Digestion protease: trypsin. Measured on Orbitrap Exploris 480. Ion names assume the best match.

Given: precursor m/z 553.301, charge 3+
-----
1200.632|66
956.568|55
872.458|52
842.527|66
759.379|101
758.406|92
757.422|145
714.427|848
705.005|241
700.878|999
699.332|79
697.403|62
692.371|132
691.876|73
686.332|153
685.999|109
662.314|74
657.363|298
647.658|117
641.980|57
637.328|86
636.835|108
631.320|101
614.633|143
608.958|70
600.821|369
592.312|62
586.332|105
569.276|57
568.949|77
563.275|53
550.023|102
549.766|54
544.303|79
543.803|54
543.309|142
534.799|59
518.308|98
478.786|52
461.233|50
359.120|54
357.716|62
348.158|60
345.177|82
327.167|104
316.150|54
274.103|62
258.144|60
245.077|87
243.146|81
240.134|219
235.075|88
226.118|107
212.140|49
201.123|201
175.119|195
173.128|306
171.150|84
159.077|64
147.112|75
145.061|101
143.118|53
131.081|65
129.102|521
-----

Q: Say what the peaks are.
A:
129.102  y1-H2O
145.061  b2
147.112  y1
173.128  internal SI-CO
201.123  internal SI
240.134  b3-H2O
243.146  internal NK
245.077  internal DE
258.144  b3
316.150  internal SID
327.167  b4-H2O
345.177  b4
357.716  y6++
359.120  internal DEN
478.786  y8++
518.308  y4
534.799  y9-NH3++
543.309  y9++
592.312  y10-NH3++
600.821  y10++
657.363  y11++
691.876  y12-H2O++
692.371  y12-NH3++
697.403  y6-NH3
700.878  y12++
714.427  y6
757.422  y13++
842.527  y7
956.568  y8
1200.632  y10

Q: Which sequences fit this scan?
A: GSISIDENKPVTNRK (0.99)

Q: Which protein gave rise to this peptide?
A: Integrin beta (LOC127368572, A0A8P4KA38), residues 89 to 103.

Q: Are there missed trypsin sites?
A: 1 left uncut: after R14.

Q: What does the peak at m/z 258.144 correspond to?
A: Peak m/z 258.144 -> b3: the first 3 residues (GSI), charge 1+.

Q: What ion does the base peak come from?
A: Ion y12++ is the peak at m/z 700.878: the last 12 residues (SIDENKPVTNRK), charge 2+.